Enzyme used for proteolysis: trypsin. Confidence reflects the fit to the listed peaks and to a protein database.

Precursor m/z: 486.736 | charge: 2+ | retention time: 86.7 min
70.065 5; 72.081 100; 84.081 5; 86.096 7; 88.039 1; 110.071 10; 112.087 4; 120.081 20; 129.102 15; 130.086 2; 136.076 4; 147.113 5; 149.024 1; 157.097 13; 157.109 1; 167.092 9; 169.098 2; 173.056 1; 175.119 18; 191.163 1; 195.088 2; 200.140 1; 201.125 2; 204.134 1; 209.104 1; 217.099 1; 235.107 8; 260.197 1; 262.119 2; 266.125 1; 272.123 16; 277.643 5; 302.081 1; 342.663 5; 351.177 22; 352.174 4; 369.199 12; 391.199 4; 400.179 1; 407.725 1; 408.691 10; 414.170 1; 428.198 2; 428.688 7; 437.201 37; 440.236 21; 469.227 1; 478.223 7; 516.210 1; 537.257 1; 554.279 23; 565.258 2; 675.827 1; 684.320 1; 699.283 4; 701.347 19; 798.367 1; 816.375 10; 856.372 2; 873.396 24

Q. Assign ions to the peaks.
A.
mz,ion
175.119,y1 +R
369.199,y2 +H(+57.02)
440.236,y3 +A
554.279,y4 +N
277.643,y4++
701.347,y5 +F
351.177,y5++
816.375,y6 +D
408.691,y6++
873.396,y7 +G
437.201,y7++
157.097,b2 +VG
272.123,b3 +D
157.109,y1-H2O
352.174,y2-NH3
537.257,y4-NH3
684.320,y5-NH3
342.663,y5-NH3++
400.179,y6-NH3++
856.372,y7-NH3
428.198,y7-H2O++
428.688,y7-NH3++
516.210,b5-NH3
129.102,a2
478.223,parent-NH3++
173.056,internal GD
262.119,internal FN
266.125,internal AH(+57.02)
72.081,imm V
88.039,imm D
110.071,imm H
112.087,imm R-NH3
120.081,imm F

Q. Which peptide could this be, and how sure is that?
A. VGDFNAH(+57.02)R - high